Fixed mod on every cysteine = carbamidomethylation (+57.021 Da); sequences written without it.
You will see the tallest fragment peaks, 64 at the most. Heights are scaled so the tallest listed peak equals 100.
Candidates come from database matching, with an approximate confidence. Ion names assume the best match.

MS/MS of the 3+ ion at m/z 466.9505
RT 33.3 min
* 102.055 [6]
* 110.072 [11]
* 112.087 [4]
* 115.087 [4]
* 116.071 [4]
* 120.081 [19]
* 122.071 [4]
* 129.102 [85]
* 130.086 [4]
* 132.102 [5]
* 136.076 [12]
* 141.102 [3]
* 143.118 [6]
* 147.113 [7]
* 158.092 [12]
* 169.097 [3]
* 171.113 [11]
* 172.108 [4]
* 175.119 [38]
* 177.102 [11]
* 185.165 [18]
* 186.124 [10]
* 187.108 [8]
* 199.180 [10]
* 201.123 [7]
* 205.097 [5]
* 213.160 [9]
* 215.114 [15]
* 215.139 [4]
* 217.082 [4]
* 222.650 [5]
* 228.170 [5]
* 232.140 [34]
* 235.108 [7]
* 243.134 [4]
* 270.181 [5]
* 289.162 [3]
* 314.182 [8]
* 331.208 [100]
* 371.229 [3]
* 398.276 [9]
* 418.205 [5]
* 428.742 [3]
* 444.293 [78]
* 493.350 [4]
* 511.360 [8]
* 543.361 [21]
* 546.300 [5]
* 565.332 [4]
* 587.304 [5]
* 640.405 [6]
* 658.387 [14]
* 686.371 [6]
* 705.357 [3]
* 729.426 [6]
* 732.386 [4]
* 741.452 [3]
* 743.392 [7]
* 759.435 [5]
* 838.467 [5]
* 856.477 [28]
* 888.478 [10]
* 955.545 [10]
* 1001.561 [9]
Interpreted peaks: 175.119 y1, 232.140 y2, 331.208 y3, 444.293 y4, 222.650 y4++, 543.361 y5, 658.387 y6, 759.435 y7, 888.478 y8, 1001.561 y9, 565.332 y10++, 171.113 b2, 270.181 b3, 398.276 b4, 511.360 b5, 640.405 b6, 741.452 b7, 371.229 b7++, 856.477 b8, 428.742 b8++, 955.545 b9, 158.092 y1-NH3, 215.114 y2-NH3, 314.182 y3-NH3, 493.350 b5-H2O, 838.467 b8-H2O, 143.118 a2, 185.165 int(VI-CO), 213.160 int(VI), 215.139 int(IE-CO), 217.082 int(TN(deam)), 228.170 int(VK), 243.134 int(IE), 102.055 immonium E, 112.087 immonium R-NH3
Proposed peptide: LGVKIETN(deam)VIVGR
Confidence: very strong
Elemental formula: C62H111N17O19 | Calculated mass: 1397.8242 Da | Intensity explained: 65% | Cleavages seen: 11 of 12 | Precursor neutral mass: 1397.830 Da | Residues whose order the peaks leave open: L1-G2

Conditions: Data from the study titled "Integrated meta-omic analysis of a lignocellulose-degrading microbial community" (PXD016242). Sample conditions: organism: SEM1b microbial consortium (Ruminiclostridium thermocellum, Coprothermobacter proteolyticus, Methanothermobacter thermautotrophicus and others); material: cells from culture; medium: spruce cellulose medium; time: 23 h. The digesting enzyme was trypsin. Peptides were fragmented with HCD and the spectra were recorded on Q Exactive.